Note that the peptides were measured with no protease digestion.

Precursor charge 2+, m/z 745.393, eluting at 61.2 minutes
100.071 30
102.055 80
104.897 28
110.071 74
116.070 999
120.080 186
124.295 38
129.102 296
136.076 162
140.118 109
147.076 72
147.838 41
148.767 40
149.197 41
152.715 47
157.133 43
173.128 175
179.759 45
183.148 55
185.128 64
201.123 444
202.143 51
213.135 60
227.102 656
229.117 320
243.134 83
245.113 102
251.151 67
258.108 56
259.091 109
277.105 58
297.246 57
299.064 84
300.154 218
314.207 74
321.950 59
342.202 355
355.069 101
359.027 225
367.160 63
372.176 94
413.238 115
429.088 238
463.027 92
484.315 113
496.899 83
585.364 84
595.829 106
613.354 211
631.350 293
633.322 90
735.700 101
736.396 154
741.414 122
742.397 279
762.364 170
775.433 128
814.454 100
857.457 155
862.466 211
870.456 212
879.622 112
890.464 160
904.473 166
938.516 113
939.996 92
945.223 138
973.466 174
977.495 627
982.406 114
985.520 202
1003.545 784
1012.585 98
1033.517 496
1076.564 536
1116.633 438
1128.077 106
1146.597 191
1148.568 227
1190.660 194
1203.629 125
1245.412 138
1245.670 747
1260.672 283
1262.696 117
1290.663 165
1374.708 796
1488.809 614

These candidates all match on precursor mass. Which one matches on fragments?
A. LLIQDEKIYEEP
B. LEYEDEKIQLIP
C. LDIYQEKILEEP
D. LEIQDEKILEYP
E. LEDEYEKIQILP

Final answer: C, LDIYQEKILEEP. A count of matched b and y ions gives 5 for A, 4 for B, 14 for C, 3 for D and 4 for E.

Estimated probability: 0.99
Annotated peaks:
116.070	y(1)
1374.708	b(11)
1003.545	b(8)
1245.670	b(10)
227.102	y(2)-H2O
201.123	a(2)
1116.633	b(9)
342.202	b(3)
229.117	b(2)
1148.568	y(9)
862.466	a(7)
985.520	y(8)
762.364	b(6)
136.076	Imm-Y
890.464	b(7)
857.457	y(7)
484.315	EKIL internal
259.091	EE internal
245.113	y(2)
372.176	LEE internal
633.322	b(5)
243.134	LE internal
102.055	Imm-E
314.207	a(3)
258.108	QE internal